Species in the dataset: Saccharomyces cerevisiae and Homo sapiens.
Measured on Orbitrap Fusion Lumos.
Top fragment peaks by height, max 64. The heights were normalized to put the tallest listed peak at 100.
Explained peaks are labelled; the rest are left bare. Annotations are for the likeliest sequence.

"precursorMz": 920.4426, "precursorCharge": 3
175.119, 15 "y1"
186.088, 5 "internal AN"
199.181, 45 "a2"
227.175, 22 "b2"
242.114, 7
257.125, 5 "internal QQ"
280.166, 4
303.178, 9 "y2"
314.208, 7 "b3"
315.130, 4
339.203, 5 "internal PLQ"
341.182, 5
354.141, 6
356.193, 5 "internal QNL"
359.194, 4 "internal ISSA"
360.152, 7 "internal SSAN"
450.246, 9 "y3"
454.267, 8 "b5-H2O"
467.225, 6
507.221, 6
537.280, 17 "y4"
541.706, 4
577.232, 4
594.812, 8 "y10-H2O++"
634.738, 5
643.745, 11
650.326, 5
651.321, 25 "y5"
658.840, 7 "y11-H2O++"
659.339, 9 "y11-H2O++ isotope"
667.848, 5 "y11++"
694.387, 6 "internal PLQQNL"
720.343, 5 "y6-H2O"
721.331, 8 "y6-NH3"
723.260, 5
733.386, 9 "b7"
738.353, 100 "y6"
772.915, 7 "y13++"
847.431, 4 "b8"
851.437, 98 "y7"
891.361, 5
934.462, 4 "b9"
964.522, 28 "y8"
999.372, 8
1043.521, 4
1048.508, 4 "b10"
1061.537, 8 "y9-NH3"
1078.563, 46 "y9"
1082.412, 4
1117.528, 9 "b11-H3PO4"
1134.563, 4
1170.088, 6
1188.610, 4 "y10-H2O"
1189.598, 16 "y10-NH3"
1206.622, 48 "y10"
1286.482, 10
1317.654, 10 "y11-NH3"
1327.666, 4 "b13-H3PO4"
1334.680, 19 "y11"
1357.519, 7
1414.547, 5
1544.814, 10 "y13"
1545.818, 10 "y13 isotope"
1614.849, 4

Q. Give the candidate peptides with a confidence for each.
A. {"IISSANFNSNS(+79.97)PLQQNLLSNSFQR": "very strong"}

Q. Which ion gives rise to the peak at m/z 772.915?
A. m/z 772.915 corresponds to y13++, i.e. the last 13 residues (PLQQNLLSNSFQR), charge 2+.

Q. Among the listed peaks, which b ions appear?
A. b2, b3, b7, b8, b9 and b10.

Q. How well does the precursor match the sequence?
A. Theoretical m/z = 920.4431, thus error = -0.6 ppm.